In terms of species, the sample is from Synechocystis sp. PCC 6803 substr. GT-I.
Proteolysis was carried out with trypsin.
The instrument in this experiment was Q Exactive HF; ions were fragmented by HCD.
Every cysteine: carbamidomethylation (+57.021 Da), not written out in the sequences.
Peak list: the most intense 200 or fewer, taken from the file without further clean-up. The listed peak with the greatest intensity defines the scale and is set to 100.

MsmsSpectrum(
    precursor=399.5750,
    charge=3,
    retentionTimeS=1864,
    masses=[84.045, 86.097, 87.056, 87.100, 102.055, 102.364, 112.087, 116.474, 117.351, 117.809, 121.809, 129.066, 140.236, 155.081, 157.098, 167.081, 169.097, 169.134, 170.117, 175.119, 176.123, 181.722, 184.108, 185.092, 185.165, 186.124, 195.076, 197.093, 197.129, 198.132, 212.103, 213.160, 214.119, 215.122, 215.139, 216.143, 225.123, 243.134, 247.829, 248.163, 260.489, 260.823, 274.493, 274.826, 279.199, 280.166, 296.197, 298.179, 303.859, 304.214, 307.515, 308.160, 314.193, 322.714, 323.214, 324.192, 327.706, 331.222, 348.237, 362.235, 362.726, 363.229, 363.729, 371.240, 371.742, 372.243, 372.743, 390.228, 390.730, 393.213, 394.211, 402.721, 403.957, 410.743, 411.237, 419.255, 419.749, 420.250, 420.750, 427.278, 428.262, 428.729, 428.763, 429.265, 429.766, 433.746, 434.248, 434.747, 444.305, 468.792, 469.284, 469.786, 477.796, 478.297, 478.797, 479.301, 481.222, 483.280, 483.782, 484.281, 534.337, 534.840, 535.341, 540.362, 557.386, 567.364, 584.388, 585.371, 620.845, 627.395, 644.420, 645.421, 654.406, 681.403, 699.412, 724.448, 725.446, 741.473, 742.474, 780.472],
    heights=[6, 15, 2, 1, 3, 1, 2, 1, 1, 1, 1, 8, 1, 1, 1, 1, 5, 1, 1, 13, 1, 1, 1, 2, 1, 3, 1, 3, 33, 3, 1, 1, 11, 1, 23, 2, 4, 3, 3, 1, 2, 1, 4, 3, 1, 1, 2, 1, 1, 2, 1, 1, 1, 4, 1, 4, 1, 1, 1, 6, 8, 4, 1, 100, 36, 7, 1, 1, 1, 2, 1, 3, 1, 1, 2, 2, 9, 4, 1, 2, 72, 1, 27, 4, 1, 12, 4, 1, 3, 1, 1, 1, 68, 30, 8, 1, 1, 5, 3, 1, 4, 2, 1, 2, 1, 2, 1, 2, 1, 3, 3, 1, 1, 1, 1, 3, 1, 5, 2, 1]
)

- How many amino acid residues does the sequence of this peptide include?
  10 residues in total.

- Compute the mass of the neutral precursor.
  Neutral mass: 1195.703 Da; formula: (m/z − 1.00728) × 3.

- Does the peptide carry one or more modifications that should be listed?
  No modifications to list.

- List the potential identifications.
    EIVNPSIIRR (99%)

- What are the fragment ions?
  84.045	imm(E-H2O)
86.097	imm(L/I)
87.056	imm(N)
87.100	imm(L/I) isotope
102.055	a(1)
112.087	imm(R-NH3)
157.098	internal-PS-CO
167.081	internal-PS-H2O
175.119	y(1)
176.123	y(1) isotope
184.108	internal-NP-CO
185.092	internal-PS
185.165	internal-IV-CO
186.124	internal-VN-CO
212.103	internal-NP
213.160	internal-IV
214.119	internal-VN
215.122	internal-VN isotope
215.139	a(2)
216.143	a(2) isotope
225.123	b(2)-H2O
243.134	b(2)
279.199	y(4)++
280.166	internal-PSI-H2O
298.179	internal-PSI
314.193	y(2)-NH3
322.714	y(5)++
323.214	y(5)++ isotope
324.192	b(3)-H2O
331.222	y(2)
362.235	y(6)-H2O++
362.726	y(6)-NH3++
363.229	y(6)-NH3++ isotope
363.729	y(6)-NH3++ 2nd isotope
371.240	y(6)++
371.742	y(6)++ isotope
372.243	y(6)++ 2nd isotope
372.743	y(6)++ 3rd isotope
419.255	y(7)-H2O++
419.749	y(7)-NH3++
420.250	y(7)-NH3++ isotope
420.750	y(7)-NH3++ 2nd isotope
427.278	y(3)-NH3
428.262	y(7)++
428.763	y(7)++ isotope
429.265	y(7)++ 2nd isotope
429.766	y(7)++ 3rd isotope
444.305	y(3)
468.792	y(8)-H2O++
469.284	y(8)-NH3++
469.786	y(8)-NH3++ isotope
477.796	y(8)++
478.297	y(8)++ isotope
478.797	y(8)++ 2nd isotope
479.301	y(8)++ 3rd isotope
534.337	y(9)++
534.840	y(9)++ isotope
535.341	y(9)++ 2nd isotope
540.362	y(4)-NH3
557.386	y(4)
567.364	internal-PSIIR
627.395	y(5)-NH3
644.420	y(5)
645.421	y(5) isotope
724.448	y(6)-NH3
725.446	y(6)-NH3 isotope
741.473	y(6)
742.474	y(6) isotope

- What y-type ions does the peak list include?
  y1, y2, y3, y4, y5, y6, y7, y8 and y9.

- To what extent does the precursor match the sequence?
  We calculate m/z 399.5752, so the error is -0.4 ppm.

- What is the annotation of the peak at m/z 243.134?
  The peak at m/z 243.134 comes from b(2), that is, the first 2 residues (EI), charge 1+.

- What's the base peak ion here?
  The peak at m/z 371.240 is y(6)++: the last 6 residues (PSIIRR), charge 2+.